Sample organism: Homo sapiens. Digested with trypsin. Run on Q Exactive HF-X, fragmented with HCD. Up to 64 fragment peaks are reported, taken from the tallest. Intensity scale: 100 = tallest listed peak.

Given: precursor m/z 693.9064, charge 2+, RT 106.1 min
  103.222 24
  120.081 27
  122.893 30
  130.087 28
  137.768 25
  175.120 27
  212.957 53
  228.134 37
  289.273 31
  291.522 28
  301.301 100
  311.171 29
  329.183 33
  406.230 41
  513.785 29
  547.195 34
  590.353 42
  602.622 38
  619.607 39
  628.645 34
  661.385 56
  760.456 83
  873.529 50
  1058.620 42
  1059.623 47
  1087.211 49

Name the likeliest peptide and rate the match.
GGLTGQIVAALSTAK
Posterior probability: 99%

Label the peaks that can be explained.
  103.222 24 [?]
  120.081 27 [?]
  122.893 30 [?]
  130.087 28 [y1-NH3]
  137.768 25 [?]
  175.120 27 [?]
  212.957 53 [?]
  228.134 37 [b3]
  289.273 31 [?]
  291.522 28 [?]
  301.301 100 [?]
  311.171 29 [b4-H2O]
  329.183 33 [b4]
  406.230 41 [y4]
  513.785 29 [?]
  547.195 34 [?]
  590.353 42 [y6]
  602.622 38 [?]
  619.607 39 [?]
  628.645 34 [?]
  661.385 56 [y7]
  760.456 83 [y8]
  873.529 50 [y9]
  1058.620 42 [y11]
  1059.623 47 [y11 13C]
  1087.211 49 [?]

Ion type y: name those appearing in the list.
y4, y6, y7, y8, y9 and y11.

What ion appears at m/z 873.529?
The signal at m/z 873.529 corresponds to y9, namely the last 9 residues (IVAALSTAK), charge 1+.

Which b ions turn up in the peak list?
b3 and b4.

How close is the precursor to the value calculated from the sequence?
Theoretical m/z = 693.9012, thus error = +7.5 ppm.